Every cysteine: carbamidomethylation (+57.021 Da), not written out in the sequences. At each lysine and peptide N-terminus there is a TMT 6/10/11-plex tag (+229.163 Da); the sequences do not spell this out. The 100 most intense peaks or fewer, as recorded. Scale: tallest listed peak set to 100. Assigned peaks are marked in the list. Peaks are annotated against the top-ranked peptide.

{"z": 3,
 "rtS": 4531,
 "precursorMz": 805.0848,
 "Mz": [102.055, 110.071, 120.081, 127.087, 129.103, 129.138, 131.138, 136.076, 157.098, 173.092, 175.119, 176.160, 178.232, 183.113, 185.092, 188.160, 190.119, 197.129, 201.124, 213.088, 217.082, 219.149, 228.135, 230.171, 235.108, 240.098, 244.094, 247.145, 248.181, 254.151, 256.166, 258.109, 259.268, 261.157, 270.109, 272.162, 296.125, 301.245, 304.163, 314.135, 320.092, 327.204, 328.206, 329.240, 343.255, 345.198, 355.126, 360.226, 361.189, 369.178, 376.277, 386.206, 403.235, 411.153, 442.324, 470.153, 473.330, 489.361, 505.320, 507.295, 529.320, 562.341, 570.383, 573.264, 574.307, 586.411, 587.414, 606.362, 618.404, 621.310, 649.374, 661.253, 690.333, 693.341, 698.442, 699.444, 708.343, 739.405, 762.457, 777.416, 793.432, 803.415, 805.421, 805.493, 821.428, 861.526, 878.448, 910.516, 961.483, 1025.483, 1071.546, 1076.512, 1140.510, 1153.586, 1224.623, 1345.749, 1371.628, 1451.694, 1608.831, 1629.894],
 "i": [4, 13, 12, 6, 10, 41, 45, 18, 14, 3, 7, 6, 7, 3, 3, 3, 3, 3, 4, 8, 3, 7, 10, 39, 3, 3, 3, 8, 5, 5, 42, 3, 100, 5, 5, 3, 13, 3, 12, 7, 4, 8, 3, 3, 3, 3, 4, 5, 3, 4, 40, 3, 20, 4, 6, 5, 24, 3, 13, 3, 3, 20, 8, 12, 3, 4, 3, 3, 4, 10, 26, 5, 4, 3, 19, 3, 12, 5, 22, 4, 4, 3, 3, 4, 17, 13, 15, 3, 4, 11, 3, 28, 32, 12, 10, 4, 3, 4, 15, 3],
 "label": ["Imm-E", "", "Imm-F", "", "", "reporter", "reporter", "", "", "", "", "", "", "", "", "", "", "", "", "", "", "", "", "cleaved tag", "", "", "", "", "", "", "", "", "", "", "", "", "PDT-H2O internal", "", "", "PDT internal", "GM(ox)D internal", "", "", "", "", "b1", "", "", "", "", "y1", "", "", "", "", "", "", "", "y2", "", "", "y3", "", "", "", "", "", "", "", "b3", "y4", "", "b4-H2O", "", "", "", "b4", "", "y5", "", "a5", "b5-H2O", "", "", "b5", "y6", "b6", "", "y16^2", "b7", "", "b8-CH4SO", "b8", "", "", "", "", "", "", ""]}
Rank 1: DFESLGM(ox)DPDTVVLSGEK
How sure: 90%
Next best: n/a
Theoretical neutral mass: 2412.2136 Da | Backbone bonds with an ion: 14 of 17 | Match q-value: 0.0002 | Protein match: Protein translocase subunit SecDF (secDF, O32047) | Location: 504-521 | Organism: Bacillus subtilis | Stretches of unproven order: P9-V12

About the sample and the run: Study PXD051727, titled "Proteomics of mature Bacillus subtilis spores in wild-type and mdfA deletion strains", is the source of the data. Sample origin: Bacillus subtilis PY79. Conditions of this sample: strain: PY79; material: mature spores; extract: high pH reversed-phase peptide fraction; fraction: 2. Digestion: trypsin. For these measurements the instrument was Orbitrap Fusion.